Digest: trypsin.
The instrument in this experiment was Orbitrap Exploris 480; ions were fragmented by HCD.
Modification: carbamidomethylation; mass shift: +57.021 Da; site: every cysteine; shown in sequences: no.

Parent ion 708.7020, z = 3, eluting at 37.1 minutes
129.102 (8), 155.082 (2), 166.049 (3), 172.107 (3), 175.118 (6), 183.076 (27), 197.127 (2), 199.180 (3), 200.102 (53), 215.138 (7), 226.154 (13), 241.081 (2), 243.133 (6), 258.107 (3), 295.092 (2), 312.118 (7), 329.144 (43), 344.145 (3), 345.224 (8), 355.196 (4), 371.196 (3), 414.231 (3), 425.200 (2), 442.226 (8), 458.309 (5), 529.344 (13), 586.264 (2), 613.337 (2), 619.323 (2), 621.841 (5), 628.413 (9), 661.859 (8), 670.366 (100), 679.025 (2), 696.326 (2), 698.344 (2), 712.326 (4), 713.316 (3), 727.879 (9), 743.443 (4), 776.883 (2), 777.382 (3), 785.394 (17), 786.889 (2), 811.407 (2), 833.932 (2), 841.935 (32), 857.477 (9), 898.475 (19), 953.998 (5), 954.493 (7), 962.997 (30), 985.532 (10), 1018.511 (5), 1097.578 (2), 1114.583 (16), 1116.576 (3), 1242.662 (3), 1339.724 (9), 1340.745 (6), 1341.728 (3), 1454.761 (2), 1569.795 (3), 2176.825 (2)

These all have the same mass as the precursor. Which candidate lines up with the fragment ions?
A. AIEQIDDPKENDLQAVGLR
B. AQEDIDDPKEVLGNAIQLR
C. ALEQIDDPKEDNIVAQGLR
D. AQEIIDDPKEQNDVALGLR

Answer: D
The number of matched b and y ions is 14 for A, 6 for B, 14 for C and 23 for D.

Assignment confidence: 99%
Annotated peaks: 172.107 is a2+, 175.118 is y1+, 183.076 is b2-NH3+, 200.102 is b2+, 215.138 is internal-EI-CO, 226.154 is internal-PK, 243.133 is internal-EI, 258.107 is internal-QE, 312.118 is b3-NH3+, 329.144 is b3+, 344.145 is internal-IDD, 345.224 is y3+, 355.196 is internal-PKE, 414.231 is a4+, 425.200 is b4-NH3+, 442.226 is b4+, 458.309 is y4+, 529.344 is y5+, 613.337 is y11-NH3++, 621.841 is y11++, 628.413 is y6+, 661.859 is y12-NH3++, 670.366 is y12++, 712.326 is internal-PKEQND, 727.879 is y13++, 743.443 is y7+, 776.883 is y14-NH3++, 777.382 is y14-NH3++ M+1, 785.394 is y14++, 841.935 is y15++, 857.477 is y8+, 898.475 is y16++, 953.998 is y17-H2O++, 954.493 is y17-NH3++, 962.997 is y17++, 985.532 is y9+, 1018.511 is y18-NH3++, 1114.583 is y10+, 1242.662 is y11+, 1339.724 is y12+, 1454.761 is y13+, 1569.795 is y14+